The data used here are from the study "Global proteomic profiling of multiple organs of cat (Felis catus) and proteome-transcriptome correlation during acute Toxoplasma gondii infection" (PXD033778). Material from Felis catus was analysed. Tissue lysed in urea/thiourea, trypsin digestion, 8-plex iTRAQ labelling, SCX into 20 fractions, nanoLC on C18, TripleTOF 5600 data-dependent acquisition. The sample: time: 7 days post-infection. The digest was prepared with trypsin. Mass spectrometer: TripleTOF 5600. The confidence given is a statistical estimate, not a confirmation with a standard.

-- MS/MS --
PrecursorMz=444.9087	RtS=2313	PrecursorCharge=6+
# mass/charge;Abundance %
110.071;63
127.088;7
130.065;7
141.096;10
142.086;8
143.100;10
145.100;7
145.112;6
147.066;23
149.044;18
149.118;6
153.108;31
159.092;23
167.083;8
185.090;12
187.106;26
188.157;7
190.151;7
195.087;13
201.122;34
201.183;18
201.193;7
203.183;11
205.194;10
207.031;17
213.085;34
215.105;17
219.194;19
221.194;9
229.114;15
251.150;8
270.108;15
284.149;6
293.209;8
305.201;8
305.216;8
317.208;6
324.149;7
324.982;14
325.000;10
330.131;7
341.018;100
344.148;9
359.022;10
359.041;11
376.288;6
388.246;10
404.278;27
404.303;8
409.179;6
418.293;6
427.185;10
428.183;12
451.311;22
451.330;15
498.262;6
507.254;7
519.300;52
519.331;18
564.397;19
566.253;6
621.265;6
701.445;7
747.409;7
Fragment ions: 451.311 [y1 +K(itraq8)], 564.397 [y2 +L], 701.445 [y3 +H], 404.278 [b1 +(itraq8)-V], 519.300 [b2 +D], 747.409 [b4 +ID], 409.179 [internal-DVHG], 110.071 [H immonium], 159.092 [W immonium]
Best match: (itraq8)-VDIDVPDVDVHGPDWHLK(itraq8) (strong)
Modified residues: an iTRAQ 8-plex tag on the N-terminus and an iTRAQ 8-plex tag on K18
Formula: C107[13C]14H186N30[15N]2O35
Calculated monoisotopic mass: 2663.4169 Da
Share of listed intensity explained: 24%
Bonds covered: 6 of 17
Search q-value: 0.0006
Protein's organism: Felis catus
Neutral mass: 2663.409 Da
Order not fixed by the main ion series: I3-D4, V5-W15